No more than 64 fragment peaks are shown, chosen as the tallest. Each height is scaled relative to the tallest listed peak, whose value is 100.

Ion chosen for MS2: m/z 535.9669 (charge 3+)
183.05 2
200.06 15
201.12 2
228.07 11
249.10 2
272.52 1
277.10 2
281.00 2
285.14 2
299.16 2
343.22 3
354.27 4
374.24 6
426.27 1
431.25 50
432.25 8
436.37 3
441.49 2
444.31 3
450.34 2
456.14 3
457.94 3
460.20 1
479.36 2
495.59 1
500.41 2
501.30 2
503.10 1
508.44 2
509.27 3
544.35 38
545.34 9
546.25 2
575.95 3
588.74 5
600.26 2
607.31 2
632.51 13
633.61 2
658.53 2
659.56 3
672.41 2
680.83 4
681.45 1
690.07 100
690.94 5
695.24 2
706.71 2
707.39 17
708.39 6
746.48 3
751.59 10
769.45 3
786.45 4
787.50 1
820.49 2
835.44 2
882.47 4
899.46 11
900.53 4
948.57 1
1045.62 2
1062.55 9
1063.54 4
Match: NLDLKSDLYIGGVAK (prob. 99%)
Modifications: none
Chemical formula: C72H120N18O23
Calculated mass: 1604.8774 Da
Cleavages seen: 9 of 14
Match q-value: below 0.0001
Measured neutral mass: 1604.879 Da
Residues whose order the peaks leave open: K5-D7, G12-K15
Peak identities: 200.06 (a2 or y2-H2O), 228.07 (b2), 343.22 (b3), 354.27 (y7^2), 374.24 (y4), 431.25 (y5), 432.25 (y5 M+1), 456.14 (b4), 544.35 (y6), 545.34 (y6 M+1), 575.95 (y11^2), 632.51 (y12^2), 680.83 (y13-H2O^2), 690.07 (y13^2), 707.39 (y7), 708.39 (y7 M+1), 746.48 (y14^2), 786.45 (b7), 787.50 (b7 M+1), 820.49 (y8), 882.47 (b8-NH3), 899.46 (b8), 900.53 (b8 M+1), 1062.55 (b9), 1063.54 (b9 M+1)

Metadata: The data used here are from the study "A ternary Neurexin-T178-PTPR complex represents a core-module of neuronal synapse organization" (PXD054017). Organisms in this study: Mus musculus and Rattus norvegicus. Sample details: material: brain membrane fraction; treatment: affinity purification with anti-NRX1A; method: Orbitrap Elite, CID top10. Enzyme used for proteolysis: trypsin. Fragment masses are of low resolution, good to about 0.5 m/z.